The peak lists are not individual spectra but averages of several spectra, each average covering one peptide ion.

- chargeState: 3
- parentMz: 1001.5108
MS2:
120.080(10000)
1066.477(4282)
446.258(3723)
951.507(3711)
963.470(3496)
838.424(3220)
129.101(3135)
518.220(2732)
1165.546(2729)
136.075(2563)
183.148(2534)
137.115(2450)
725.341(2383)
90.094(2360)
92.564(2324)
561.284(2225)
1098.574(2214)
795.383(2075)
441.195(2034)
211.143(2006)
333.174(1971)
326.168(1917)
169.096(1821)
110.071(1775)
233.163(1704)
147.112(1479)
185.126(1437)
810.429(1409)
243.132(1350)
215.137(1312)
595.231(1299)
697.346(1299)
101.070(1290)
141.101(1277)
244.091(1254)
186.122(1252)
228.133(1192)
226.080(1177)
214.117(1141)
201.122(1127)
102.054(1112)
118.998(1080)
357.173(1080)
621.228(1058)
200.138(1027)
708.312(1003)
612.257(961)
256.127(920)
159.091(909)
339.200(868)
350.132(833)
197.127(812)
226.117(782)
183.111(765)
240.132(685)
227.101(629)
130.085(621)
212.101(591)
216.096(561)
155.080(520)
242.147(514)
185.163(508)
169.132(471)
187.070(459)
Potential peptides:
- LPLDDNGILFIENVGNLVCPASFDLGEK (90%)
Molecular formula: C135H212N32O43S | Calculated monoisotopic mass: 3001.5107 Da | Share of listed intensity explained: 74% | Backbone bonds with an ion: 13 of 27 | Protein: Hydrogenase maturation factor HypB (hypB, P0AAN3) | Protein's organism: Escherichia coli | Residues whose order the peaks leave open: L1-P2, L3-G7, I11-L17, P20-A21, S22-F23, G26-E27
Peak identities: imm E 102.054, imm F 120.080, y1-H2O 129.101, y1-NH3 130.085, internal PA-CO 141.101, y1 147.112, internal PA 169.096, a2 183.148, internal NV-CO 186.122, internal GE 187.070, internal NL-CO 200.138, b2 211.143, internal NV 214.117, internal IE-CO 215.137, internal EN-CO 216.096, internal EN-H2O 226.080, internal NL 228.133, internal IE 243.132, internal EN 244.091, internal PAS 256.127, internal PLD 326.168, y3 333.174, internal SFD 350.132, internal IEN 357.173, internal PLDD 441.195, y4 446.258, internal PASFD 518.220, y5 561.284, internal PLDDNG 612.257, a7 697.346, b7-NH3 708.312, b7 725.341, y7 795.383, a8 810.429, b8 838.424, b9 951.507, y9 963.470, y10 1066.477, b10 1098.574, y11 1165.546

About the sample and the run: The sample analysed here came from Escherichia coli. MS2 fragmentation method: HCD.